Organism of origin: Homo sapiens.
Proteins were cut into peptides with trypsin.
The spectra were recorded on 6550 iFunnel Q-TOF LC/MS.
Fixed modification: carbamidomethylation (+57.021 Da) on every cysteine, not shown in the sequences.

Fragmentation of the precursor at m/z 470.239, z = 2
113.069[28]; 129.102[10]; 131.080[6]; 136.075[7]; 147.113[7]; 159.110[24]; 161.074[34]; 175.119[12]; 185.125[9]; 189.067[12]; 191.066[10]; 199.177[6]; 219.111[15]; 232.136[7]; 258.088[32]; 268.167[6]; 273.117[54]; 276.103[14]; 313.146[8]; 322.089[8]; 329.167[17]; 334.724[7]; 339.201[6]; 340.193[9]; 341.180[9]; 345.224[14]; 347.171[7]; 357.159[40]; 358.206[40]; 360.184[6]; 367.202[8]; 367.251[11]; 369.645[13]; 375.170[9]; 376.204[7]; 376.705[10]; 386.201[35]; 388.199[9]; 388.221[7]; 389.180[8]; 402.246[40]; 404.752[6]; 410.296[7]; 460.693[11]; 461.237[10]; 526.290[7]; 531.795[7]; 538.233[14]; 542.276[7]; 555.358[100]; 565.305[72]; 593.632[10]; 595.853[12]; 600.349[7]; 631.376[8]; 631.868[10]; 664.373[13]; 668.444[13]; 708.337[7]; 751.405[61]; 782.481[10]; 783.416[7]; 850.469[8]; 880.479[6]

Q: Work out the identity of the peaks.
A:
m/z 136.075: immonium Y
m/z 161.074: a2+
m/z 175.119: y1+
m/z 189.067: b2+
m/z 232.136: y2+
m/z 258.088: b3-H2O+
m/z 276.103: b3+
m/z 345.224: y3+
m/z 347.171: a4+
m/z 357.159: b4-H2O+
m/z 367.202: y7-H2O++
m/z 375.170: b4+
m/z 376.204: y7++
m/z 402.246: y4+
m/z 461.237: parent-H2O++
m/z 538.233: b5+
m/z 565.305: y5+
m/z 664.373: y6+
m/z 708.337: b7+
m/z 751.405: y7+

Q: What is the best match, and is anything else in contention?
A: GMSVYGLGR
ID confidence: 0.99
Runners-up: nothing close

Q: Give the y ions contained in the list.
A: y1, y2, y3, y4, y5, y6 and y7.

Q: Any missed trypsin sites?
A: Zero missed sites.

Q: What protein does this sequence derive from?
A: Calponin-3 (CNN3, Q15417), residues 257 to 265.